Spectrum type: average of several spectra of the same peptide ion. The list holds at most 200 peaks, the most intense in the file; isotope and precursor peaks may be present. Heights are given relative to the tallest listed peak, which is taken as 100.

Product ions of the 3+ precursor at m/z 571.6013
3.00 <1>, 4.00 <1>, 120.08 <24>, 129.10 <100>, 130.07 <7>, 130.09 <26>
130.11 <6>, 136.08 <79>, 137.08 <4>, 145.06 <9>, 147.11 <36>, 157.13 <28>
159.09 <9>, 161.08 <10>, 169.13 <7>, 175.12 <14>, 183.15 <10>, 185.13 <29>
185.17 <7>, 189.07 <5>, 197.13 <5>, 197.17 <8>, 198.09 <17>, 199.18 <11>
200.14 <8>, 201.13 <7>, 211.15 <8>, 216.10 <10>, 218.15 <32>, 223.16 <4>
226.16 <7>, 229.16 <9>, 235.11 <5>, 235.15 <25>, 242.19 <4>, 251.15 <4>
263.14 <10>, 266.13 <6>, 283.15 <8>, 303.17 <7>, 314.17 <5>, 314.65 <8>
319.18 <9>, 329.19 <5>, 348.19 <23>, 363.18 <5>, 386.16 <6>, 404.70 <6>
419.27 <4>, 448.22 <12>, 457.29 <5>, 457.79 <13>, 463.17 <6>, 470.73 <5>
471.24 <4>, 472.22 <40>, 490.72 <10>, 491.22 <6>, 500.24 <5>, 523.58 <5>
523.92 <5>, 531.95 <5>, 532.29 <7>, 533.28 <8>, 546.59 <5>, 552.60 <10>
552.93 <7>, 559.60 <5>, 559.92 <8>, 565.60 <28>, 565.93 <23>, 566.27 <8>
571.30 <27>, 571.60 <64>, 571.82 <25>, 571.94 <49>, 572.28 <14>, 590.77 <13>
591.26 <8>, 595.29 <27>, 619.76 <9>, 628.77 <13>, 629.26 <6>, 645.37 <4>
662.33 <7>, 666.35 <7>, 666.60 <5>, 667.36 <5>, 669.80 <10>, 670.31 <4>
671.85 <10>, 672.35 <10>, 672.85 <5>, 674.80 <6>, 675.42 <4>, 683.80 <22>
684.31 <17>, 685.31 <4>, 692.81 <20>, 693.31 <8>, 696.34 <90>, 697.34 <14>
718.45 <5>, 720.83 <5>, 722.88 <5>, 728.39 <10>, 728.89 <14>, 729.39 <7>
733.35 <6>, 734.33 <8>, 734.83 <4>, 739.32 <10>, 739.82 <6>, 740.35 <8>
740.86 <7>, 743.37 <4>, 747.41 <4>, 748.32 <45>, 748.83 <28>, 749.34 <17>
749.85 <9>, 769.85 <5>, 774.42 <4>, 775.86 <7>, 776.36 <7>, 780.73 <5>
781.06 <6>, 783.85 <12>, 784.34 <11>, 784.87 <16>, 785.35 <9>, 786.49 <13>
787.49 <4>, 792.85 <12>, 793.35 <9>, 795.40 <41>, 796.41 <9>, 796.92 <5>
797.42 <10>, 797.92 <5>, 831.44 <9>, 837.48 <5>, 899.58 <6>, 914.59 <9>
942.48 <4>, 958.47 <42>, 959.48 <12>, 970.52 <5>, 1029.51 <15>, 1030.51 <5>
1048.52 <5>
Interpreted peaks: y1 147.11, y2 218.15, y4 533.28, y6++ 386.16, y11++ 628.77, y12++ 692.81, y13++ 749.34, y14++ 784.87, y14+++ 523.58, y15+++ 552.60, b2 145.06, b3 216.10, b4 329.19, b5 457.29, b10 942.48, b12++ 590.77, b13++ 683.80, b14++ 748.32, b15++ 783.85, y1-H2O 129.10, y1-NH3 130.09, y2-H2O 200.14, y2-NH3 201.13, y8-H2O++ 463.17, y11-H2O++ 619.76, y13-H2O++ 740.35, y14-H2O++ 775.86, y14-NH3++ 776.36, b3-H2O 198.09, b13-H2O++ 674.80, b14-H2O++ 739.32, p-H2O+++ 565.60, p+++ 571.60, int(ALE) 314.17, imm. W 159.09, y1-H2O isotope 130.11, y14+++ isotope 523.92, y15+++ isotope 552.93, p-H2O+++ isotope 565.93, p-H2O+++ 2nd isotope 566.27, p+++ isotope 571.94, p+++ 2nd isotope 572.28, b12++ isotope 591.26, y11++ isotope 629.26, b13++ isotope 684.31, y12++ isotope 693.31, b14-H2O++ isotope 739.82, y13-H2O++ isotope 740.86, b14++ isotope 748.83, y13++ isotope 749.85, b15++ isotope 784.34
What it could be:
  GSALKALEGDAEWEAK with a potassium ion in place of a proton (+37.956 Da); the site is not settled (99%)

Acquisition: Organism of origin: Escherichia coli. For these spectra the fragmentation method was HCD.